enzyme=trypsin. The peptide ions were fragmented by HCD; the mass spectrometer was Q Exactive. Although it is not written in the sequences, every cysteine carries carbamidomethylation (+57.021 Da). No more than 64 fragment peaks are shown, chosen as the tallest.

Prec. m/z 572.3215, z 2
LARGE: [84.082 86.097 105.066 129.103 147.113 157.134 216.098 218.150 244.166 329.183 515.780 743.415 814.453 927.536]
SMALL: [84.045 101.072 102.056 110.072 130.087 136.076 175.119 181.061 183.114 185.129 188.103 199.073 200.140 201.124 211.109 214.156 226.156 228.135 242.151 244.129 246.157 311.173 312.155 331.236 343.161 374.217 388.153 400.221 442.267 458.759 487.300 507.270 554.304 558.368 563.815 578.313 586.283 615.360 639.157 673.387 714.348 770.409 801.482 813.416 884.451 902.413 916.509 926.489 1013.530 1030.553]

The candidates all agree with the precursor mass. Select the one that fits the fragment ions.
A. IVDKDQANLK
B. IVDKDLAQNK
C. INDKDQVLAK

Answer: C

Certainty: firm, 99%
Interpreted peaks: y1 (147.113), y2 (218.150), y3 (331.236), y5 (558.368), y6 (673.387), y7 (801.482), y8 (916.509), y8++ (458.759), y9 (1030.553), y9++ (515.780), b2 (228.135), b3 (343.161), b5 (586.283), b6 (714.348), b7 (813.416), b8 (926.489), y1-H2O (129.103), y1-NH3 (130.087), y2-NH3 (201.124), y9-NH3 (1013.530), y9-NH3++ (507.270), b2-NH3 (211.109), a2 (200.140), precursor-NH3++ (563.815), immonium Q-NH3 (84.045), immonium K-NH3 (84.082), immonium L/I (86.097), immonium Q (101.072)